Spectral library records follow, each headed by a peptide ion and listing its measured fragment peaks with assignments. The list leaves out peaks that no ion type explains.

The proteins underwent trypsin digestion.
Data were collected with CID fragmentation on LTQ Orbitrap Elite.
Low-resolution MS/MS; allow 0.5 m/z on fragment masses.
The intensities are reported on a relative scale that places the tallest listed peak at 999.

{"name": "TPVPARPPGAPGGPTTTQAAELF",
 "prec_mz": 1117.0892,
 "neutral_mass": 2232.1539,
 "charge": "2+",
 "mz_array": [622.3, 842.5, 873.4, 878.1, 904.5, 913.7, 916.6, 927.6, 944.6, 945.5, 968.7, 978.2, 1018.2, 1034.7, 1078.7, 1155.6, 1289.6, 1290.6, 1353.8, 1555.9, 1611.8, 1612.8, 1684.0, 1936.0, 1937.1],
 "intensity_array": [266, 80, 115, 236, 91, 233, 84, 139, 622, 195, 999, 659, 73, 894, 52, 73, 471, 180, 77, 70, 297, 117, 58, 94, 67],
 "assignment": ["b6", "b18^2", "b9", "b19^2", "b20-H2O^2", "b20^2", "a10", "b10-NH3", "b10", "b10 isotope", "y20^2", "b21^2", "y21^2", "b22^2", "y10", "b13", "y13", "y13 isotope", "b15", "b17", "y17", "y17 isotope", "b18", "y20", "y20 isotope"]}
Reliability: 0.99

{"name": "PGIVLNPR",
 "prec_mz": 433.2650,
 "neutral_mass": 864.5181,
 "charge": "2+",
 "mz_array": [127.1, 155.1, 175.2, 240.2, 268.1, 272.2, 339.3, 367.2, 368.3, 369.3, 386.2, 452.4, 480.3, 481.4, 499.3, 500.3, 577.4, 594.5, 598.4, 599.5, 711.5, 712.4, 768.5, 769.4],
 "intensity_array": [30, 407, 49, 87, 409, 181, 274, 250, 25, 27, 340, 37, 157, 16, 975, 62, 38, 48, 999, 83, 242, 34, 369, 25],
 "assignment": ["a2", "b2", "y1", "a3", "b3", "y2", "a4", "b4", "b4 isotope", "y3-NH3", "y3", "a5", "b5", "b5 isotope", "y4", "y4 isotope", "b6-NH3", "b6", "y5", "y5 isotope", "y6", "y6 isotope", "y7", "y7 isotope"]}
Reliability: 0.99

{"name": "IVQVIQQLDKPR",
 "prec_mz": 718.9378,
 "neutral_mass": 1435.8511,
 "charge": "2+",
 "mz_array": [213.3, 272.2, 341.2, 400.2, 412.4, 440.3, 499.3, 515.4, 525.5, 548.9, 553.4, 613.0, 628.4, 629.4, 662.6, 664.5, 681.5, 738.6, 739.5, 756.6, 757.6, 781.6, 809.6, 867.5, 884.5, 885.6, 922.7, 980.6, 997.6, 998.7, 1037.7, 1096.7, 1207.7, 1224.8, 1225.9],
 "intensity_array": [35, 200, 422, 999, 60, 238, 66, 145, 34, 170, 151, 492, 251, 33, 360, 31, 77, 36, 42, 389, 63, 30, 155, 187, 742, 35, 117, 94, 814, 65, 249, 339, 32, 139, 56],
 "assignment": ["b2", "y2", "b3", "y3", "a4", "b4", "y8^2", "y4", "a5", "y9^2", "b5", "y10^2", "y5", "y5 isotope", "y11^2", "b6-NH3", "b6", "y6-H2O", "y6-NH3", "y6", "y6 isotope", "a7", "b7", "y7-NH3", "y7", "y7 isotope", "b8", "y8-NH3", "y8", "y8 isotope", "b9", "y9", "y10-NH3", "y10", "y10 isotope"]}
Reliability: 0.99

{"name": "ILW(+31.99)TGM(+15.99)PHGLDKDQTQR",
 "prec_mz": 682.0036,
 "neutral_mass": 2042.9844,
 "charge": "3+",
 "mz_array": [199.2, 227.1, 388.2, 445.2, 530.8, 532.3, 533.3, 600.9, 606.7, 644.4, 647.7, 721.3, 750.0, 757.1, 775.4, 800.6, 909.6, 966.2],
 "intensity_array": [57, 90, 33, 80, 77, 87, 22, 193, 130, 319, 235, 33, 472, 80, 65, 919, 999, 440],
 "assignment": ["a2", "b2", "y6^2", "b3", "y9^2", "y4", "y4 isotope", "y15-H2O^3 or y15-NH3^3", "y15^3", "y16^3", "y11^2", "y12^2", "y13^2", "b13^2", "y6", "y14^2", "y15^2", "y16^2"]}
Reliability: 0.85